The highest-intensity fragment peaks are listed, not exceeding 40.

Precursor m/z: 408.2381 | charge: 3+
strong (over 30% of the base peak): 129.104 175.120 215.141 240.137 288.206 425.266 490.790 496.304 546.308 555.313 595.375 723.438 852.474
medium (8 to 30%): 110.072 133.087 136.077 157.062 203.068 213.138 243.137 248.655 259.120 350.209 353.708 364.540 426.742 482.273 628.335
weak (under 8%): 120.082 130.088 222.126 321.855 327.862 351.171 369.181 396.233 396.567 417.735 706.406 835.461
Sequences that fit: {"LEKEQVAHIR": "confident"}
Modifications: none
Elemental formula: C53H91N17O16
Calculated mass: 1221.6830 Da
Mass error: +7.8 ppm
Matched intensity: 74%
Protein match: Serine/threonine-protein kinase 38-like (STK38L, Q9Y2H1)
Protein positions: 127-136
Protein's organism: Homo sapiens
Residues whose order the peaks leave open: none
Peak labels: 110.072 is Imm-H | 175.120 is y1 | 213.138 is y3^2+ | 215.141 is a2 | 243.137 is b2 | 248.655 is y4^2+ | 288.206 is y2 | 353.708 is y6-NH3^2+ | 417.735 is y7-H2O^2+ | 425.266 is y3 | 426.742 is y7^2+ | 482.273 is y8-NH3^2+ | 490.790 is y8^2+ | 496.304 is y4 | 546.308 is y9-H2O^2+ | 555.313 is y9^2+ | 595.375 is y5 | 628.335 is b5 | 706.406 is y6-NH3 | 723.438 is y6 | 852.474 is y7

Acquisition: organism=Homo sapiens. Fragmentation by HCD.